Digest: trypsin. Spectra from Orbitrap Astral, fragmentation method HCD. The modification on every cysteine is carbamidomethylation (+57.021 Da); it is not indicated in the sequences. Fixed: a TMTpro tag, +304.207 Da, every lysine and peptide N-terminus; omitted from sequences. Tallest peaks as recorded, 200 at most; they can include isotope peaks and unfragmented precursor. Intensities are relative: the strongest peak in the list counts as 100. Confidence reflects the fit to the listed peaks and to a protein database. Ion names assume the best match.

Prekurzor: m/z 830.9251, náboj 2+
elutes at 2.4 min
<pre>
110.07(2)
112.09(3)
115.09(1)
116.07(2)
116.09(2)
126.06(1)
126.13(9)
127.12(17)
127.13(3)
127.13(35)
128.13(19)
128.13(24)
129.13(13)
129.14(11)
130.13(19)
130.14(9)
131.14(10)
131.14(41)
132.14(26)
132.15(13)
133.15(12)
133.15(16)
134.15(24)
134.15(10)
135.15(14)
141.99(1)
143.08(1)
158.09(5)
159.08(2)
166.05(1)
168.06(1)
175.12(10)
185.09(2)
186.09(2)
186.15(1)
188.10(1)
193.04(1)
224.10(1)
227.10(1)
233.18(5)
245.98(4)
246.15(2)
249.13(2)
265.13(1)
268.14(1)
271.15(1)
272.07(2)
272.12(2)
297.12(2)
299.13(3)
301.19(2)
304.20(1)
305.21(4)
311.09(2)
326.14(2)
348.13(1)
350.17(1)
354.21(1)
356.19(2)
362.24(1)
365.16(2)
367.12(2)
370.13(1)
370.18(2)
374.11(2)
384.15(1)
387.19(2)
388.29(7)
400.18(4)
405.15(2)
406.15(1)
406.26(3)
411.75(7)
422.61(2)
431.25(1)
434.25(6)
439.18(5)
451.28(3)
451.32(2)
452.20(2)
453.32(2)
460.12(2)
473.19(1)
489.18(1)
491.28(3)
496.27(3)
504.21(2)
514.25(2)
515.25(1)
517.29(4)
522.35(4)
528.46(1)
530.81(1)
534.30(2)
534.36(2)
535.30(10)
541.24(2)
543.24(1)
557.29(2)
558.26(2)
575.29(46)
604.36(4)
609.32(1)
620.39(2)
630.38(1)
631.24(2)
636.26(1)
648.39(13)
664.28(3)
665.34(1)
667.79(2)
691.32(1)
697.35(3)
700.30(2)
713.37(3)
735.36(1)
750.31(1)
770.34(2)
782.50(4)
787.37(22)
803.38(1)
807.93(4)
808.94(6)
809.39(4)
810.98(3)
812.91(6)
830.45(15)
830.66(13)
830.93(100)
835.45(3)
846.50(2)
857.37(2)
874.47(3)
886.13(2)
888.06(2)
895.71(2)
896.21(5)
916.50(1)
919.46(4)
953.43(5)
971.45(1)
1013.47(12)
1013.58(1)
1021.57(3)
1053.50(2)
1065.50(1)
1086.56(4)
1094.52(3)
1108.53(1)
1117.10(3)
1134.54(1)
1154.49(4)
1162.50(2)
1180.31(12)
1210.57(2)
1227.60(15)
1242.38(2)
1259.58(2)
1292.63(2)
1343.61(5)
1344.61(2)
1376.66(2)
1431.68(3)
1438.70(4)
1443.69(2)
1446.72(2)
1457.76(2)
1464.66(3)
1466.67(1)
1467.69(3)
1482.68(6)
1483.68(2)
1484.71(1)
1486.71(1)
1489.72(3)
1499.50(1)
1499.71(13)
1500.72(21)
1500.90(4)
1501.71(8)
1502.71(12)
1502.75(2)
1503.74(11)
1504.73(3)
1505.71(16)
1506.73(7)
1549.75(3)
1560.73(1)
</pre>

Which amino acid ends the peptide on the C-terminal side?
R (arginine).

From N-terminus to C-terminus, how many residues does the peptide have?
12 amino acid residues.

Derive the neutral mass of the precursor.
Neutral mass = 2 × (m/z − 1.00728) = 1659.836 Da.

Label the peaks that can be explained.
immonium R-NH3 at 112.09, reporter ion at 126.13, reporter ion at 127.12, reporter ion at 127.13, reporter ion at 127.13, reporter ion at 128.13, reporter ion at 128.13, reporter ion at 129.13, reporter ion at 129.14, reporter ion at 130.13, reporter ion at 130.14, reporter ion at 131.14, reporter ion at 131.14, reporter ion at 132.14, reporter ion at 132.15, reporter ion at 133.15, reporter ion at 133.15, reporter ion at 134.15, reporter ion at 134.15, reporter ion at 135.15, y1-NH3 at 158.09, y1 at 175.12, tag ion at 305.21, a1 at 406.26, b1 at 434.25, PEPN(+0.98) internal at 439.18, b2-H2O at 517.29, b2 at 535.30, y5-NH3 at 558.26, y5 at 575.29, a3 at 620.39, b3-H2O at 630.38, b3 at 648.39, y7-NH3 at 770.34, y7 at 787.37, precursor^2 at 830.93, b5 at 874.47, y9 at 1013.47, b7 at 1086.56, y10-H2O at 1108.53, y11-NH3 at 1210.57, y11 at 1227.60

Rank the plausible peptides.
ETLPEPN(+0.98)SQGQR, 99%

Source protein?
Ubiquitin-like protein 3 (UBL3, O95164), residues 92 to 103.

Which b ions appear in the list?
b1, b2, b3, b5 and b7.